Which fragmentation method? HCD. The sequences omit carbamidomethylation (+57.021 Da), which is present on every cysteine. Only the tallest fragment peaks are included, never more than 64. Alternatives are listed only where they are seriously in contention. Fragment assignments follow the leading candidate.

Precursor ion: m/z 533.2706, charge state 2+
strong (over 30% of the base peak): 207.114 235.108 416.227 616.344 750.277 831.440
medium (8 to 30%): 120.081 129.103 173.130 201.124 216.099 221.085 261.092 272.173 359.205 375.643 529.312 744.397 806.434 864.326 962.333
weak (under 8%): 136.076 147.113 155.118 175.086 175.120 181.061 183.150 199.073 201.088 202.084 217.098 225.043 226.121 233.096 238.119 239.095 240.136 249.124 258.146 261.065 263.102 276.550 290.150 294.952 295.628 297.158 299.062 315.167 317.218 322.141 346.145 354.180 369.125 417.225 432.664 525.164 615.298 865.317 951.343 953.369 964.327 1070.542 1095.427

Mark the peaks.
y1 +R 175.120; y3 +PS 359.205; y4 +G 416.227; y5 +L 529.312; y6 +S 616.344; y7 +Q 744.397; y8 +S 831.440; b2 +SF 235.108; b3 +S 322.141; b2-H2O 217.098; a2 207.114; internal-SL-CO 173.130; internal-SL 201.124; internal-SQ 216.099; internal-SLG-H2O 240.136; internal-SLG 258.146; imm(F) 120.081

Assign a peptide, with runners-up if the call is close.
SFSQSLGPSR, probability 0.99

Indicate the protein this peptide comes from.
E3 ubiquitin-protein ligase RNF43 (RNF43, Q68DV7), residues 321 to 330.

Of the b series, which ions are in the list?
b2 and b3.